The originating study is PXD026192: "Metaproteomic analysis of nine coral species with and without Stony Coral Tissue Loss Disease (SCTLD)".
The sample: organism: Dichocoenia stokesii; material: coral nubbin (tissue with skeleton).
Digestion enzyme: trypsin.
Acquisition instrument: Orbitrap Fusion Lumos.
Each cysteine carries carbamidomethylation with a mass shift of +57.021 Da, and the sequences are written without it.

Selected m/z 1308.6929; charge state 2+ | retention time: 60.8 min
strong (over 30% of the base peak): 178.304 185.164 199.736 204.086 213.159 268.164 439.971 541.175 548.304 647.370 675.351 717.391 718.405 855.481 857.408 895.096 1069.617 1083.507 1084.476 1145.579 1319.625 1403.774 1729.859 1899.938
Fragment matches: 548.304 [y5]; 647.370 [y6 +V]; 718.405 [y7 +A]; 855.481 [y8 +H]; 1069.617 [y10 +TI]; 1729.859 [y16]; 213.159 [b2 +VL]; 717.391 [b6]; 1145.579 [b10]; 185.164 [a2]
Assignment: VLNDKFGIEEGLMTTIHAVTATQK, fairly confident
Elemental formula: C115H190N30O37S; Monoisotopic mass: 2615.3629 Da; Precursor mass error: +3.2 ppm; Explained intensity: 47%; Backbone bonds with an ion: 9 of 23; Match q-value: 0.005; Measured neutral mass: 2615.371 Da